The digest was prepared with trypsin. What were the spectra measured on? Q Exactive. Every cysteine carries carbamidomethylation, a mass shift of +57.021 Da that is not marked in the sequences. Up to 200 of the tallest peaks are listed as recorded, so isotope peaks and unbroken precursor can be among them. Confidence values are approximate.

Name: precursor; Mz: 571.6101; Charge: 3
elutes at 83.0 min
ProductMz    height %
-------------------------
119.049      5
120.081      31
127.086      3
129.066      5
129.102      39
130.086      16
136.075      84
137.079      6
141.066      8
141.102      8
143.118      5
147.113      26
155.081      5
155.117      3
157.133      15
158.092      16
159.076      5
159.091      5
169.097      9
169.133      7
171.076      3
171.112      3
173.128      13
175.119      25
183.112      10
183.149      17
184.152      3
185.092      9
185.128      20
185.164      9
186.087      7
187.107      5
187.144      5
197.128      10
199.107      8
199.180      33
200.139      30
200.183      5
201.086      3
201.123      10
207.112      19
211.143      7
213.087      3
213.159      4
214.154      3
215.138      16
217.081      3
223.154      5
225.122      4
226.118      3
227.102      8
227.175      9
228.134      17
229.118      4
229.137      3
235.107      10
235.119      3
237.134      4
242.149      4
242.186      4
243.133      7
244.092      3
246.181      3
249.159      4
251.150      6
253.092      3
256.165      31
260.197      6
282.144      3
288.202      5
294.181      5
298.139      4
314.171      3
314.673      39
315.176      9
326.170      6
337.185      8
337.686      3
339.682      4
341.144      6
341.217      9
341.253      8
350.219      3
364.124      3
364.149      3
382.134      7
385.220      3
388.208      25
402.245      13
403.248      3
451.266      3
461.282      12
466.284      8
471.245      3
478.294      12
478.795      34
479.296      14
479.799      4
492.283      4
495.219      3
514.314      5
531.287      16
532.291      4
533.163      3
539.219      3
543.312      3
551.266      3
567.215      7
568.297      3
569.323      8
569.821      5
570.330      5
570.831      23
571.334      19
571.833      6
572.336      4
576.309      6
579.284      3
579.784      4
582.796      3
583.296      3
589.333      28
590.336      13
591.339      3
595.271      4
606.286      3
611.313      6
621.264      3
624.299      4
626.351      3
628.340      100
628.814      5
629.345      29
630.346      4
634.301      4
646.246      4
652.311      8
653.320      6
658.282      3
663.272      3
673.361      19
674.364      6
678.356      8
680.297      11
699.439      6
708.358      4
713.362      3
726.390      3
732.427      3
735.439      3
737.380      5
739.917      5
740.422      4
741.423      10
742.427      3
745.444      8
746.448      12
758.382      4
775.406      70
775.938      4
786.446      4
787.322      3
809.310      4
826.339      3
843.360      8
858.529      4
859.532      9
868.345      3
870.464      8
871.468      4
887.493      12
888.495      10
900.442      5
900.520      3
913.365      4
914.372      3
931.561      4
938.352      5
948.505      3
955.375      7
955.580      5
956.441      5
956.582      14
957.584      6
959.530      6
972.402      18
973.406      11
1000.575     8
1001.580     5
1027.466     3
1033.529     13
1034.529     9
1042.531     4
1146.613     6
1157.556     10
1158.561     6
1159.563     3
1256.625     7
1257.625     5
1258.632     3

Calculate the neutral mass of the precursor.
Evaluating 3 × (m/z − 1.00728) gives 1711.808 Da.

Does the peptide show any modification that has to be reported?
None to report.

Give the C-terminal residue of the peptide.
The residue is arginine (R).

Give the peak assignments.
136.075 is Imm-Y, 137.079 is Imm-Y M+1, 158.092 is a2, 175.119 is y1, 186.087 is b2, 288.202 is y2, 314.673 is y5 2+, 315.176 is y5 2+ M+1, 341.144 is internal-PEN, 364.124 is internal-EDH-H2O, 382.134 is internal-EDH, 385.220 is y3-NH3, 402.245 is y3, 403.248 is y3 M+1, 495.219 is internal-EDHL, 531.287 is y4, 532.291 is y4 M+1, 539.219 is a5, 567.215 is b5, 611.313 is y5-NH3, 628.340 is y5, 629.345 is y5 M+1, 630.346 is y5 M+2, 663.272 is b6-NH3, 680.297 is b6, 741.423 is y6, 742.427 is y6 M+1, 826.339 is b7-NH3, 843.360 is b7, 870.464 is y7, 871.468 is y7 M+1, 955.375 is b8-NH3, 972.402 is b8, 973.406 is b8 M+1, 1033.529 is y8, 1034.529 is y8 M+1, 1146.613 is y9

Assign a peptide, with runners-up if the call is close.
#1 NAEDHLYELPENIR: 0.99
Another precursor seems to contribute: IINIVDTNTHPPTFK [z=3] - 147.113 is y1, 227.175 is b2, 294.181 is y2, 341.217 is b3, 492.283 is y4, 589.333 is y5, 726.390 is y6, 1042.531 is y9, 1157.556 is y10, 1256.625 is y11